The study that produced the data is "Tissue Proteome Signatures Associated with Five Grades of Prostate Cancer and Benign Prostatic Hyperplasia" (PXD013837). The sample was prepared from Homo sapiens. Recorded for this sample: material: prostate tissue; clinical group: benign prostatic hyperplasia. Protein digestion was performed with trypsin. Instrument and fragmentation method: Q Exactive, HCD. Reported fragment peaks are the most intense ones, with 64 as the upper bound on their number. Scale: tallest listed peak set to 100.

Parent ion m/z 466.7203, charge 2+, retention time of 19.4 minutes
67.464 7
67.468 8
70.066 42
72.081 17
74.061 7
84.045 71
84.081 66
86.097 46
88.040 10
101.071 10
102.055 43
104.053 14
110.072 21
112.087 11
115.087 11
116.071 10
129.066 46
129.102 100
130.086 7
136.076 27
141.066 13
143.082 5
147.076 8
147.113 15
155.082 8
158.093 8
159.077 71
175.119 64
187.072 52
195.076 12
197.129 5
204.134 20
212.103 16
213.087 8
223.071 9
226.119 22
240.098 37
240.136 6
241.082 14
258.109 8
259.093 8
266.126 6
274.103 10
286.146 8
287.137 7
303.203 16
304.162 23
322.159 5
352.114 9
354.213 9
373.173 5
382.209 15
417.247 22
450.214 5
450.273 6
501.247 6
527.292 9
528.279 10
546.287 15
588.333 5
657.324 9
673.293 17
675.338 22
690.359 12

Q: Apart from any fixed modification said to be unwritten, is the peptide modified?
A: Modifications to report: none.

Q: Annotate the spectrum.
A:
mz,ion
175.119,y1
304.162,y2
417.247,y3
546.287,y4
675.338,y5
258.109,b2
158.093,y1-17
287.137,y2-17
528.279,y4-18
657.324,y5-18
240.098,b2-18
241.082,b2-17
102.055,a1
84.045,E-18 immonium
86.097,L/I immonium
101.071,Q immonium
112.087,R-17 immonium

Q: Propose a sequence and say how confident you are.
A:
1. EQEELER: strong